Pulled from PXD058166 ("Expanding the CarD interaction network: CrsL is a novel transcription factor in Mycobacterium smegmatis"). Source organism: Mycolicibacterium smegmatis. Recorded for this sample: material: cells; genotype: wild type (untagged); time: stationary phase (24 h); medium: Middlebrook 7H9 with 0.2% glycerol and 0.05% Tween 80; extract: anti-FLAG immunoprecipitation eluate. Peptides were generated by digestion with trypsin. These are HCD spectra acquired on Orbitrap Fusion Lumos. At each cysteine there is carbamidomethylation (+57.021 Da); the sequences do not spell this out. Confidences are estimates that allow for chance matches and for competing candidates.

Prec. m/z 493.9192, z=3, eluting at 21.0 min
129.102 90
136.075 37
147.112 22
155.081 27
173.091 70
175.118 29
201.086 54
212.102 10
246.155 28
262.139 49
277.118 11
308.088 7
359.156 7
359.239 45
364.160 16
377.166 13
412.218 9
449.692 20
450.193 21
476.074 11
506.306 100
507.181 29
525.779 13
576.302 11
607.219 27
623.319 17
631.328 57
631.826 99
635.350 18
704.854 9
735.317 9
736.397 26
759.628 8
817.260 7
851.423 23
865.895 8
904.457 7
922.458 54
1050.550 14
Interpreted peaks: 175.12 y1 +R; 246.16 y2 +A; 359.24 y3 +L; 506.31 y4 +F; 635.35 y5 +E; 736.40 y6 +T; 851.42 y7 +D; 922.46 y8 +A; 1050.55 y9 +K; 525.78 y9²⁺; 576.30 y10²⁺ +T; 704.85 y12²⁺ +EQ; 201.09 b2 +AE; 904.46 y8-H2O; 631.33 y11-H2O²⁺; 631.83 y11-NH3²⁺; 173.09 a2; 277.12 int(EF); 359.16 int(EQT)
Candidate: AEQTKADTEFLAR [99%]
Molecular formula: C63H102N18O23; Monoisotopic mass: 1478.7365 Da; Precursor error: -0.5 ppm; Organism: Mycolicibacterium smegmatis; Observed mass: 1478.736 Da; Order not shown by the fragments: none